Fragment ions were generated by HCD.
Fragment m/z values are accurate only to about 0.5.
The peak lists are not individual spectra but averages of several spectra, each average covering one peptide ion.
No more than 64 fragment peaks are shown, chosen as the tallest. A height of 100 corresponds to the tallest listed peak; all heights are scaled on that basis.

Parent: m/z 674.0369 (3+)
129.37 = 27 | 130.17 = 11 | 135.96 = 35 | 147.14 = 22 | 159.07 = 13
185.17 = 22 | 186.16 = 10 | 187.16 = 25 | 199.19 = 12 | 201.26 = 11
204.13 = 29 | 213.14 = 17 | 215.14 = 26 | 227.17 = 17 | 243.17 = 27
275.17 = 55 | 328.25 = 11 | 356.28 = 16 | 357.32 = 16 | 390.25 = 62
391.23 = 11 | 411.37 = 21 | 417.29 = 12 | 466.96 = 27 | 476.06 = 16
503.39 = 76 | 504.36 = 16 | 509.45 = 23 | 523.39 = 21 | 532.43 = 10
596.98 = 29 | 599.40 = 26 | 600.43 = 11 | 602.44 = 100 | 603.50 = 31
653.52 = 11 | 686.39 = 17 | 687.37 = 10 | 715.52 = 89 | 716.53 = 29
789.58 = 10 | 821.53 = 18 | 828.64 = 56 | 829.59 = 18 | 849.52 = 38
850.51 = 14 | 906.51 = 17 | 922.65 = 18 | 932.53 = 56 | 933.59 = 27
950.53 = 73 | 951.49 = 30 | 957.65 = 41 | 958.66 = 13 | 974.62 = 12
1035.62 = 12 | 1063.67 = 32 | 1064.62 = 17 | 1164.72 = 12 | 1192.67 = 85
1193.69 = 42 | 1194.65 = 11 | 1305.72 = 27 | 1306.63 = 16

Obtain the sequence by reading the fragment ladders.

With a charge of 3+, the precursor at m/z 674.0369 amounts to 2019.089 Da as a neutral molecule.

y series, C-terminal end first, starting from the mass of water plus a proton (19.018):
y1 147.14: +128.12 = K/Q
y2 204.13: +56.99 = G
y3 275.17: +71.04 = A
y4 390.25: +115.08 = D
y5 503.39: +113.14 = L/I
y6 602.44: +99.05 = V
y7 715.52: +113.08 = L/I
y8 828.64: +113.12 = L/I
y9 957.65: +129.01 = E
Whole peptide (MH+) minus the last y ion: 1062.45 = a gap (residues unknown)

Take a proton (1.007) as the start and read the b series from the N-terminus:
b? 599.40: +598.39 = a gap (residues unknown)
b? 686.39: +86.99 = S
b? 849.52: +163.13 = Y
b? 950.53: +101.01 = T
b? 1063.67: +113.14 = L/I
b? 1192.67: +129.00 = E
b? 1305.72: +113.05 = L/I

These singly charged ions give only part of the sequence: [598.39]SYTLELLVLDAG(K/Q). Any L could be I.

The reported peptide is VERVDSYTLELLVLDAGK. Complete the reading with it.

- VERVD: calculated 598.307, observed 598.39
Total: 2019.089 Da calculated, 2019.089 Da from the precursor.

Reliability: 99%
Ions assigned: 147.14 (y1); 187.16 (y2-NH3); 201.26 (a2); 204.13 (y2); 275.17 (y3); 357.32 (a3); 390.25 (y4); 391.23 (y4 iso1); 476.06 (b8 2+); 503.39 (y5); 504.36 (y5 iso1); 523.39 (b9-H2O 2+); 532.43 (b9 2+); 596.98 (b10 2+); 599.40 (b5); 600.43 (b5 iso1); 602.44 (y6); 603.50 (y6 iso1); 653.52 (b11 2+); 686.39 (b6); 715.52 (y7); 716.53 (y7 iso1); 821.53 (a7); 828.64 (y8); 829.59 (y8 iso1); 849.52 (b7); 850.51 (b7 iso1); 932.53 (b8-H2O); 933.59 (b8-H2O iso1); 950.53 (b8); 951.49 (b8 iso1); 957.65 (y9); 958.66 (y9 iso1); 1063.67 (b9); 1064.62 (b9 iso1); 1192.67 (b10); 1193.69 (b10 iso1); 1305.72 (b11); 1306.63 (b11 iso1)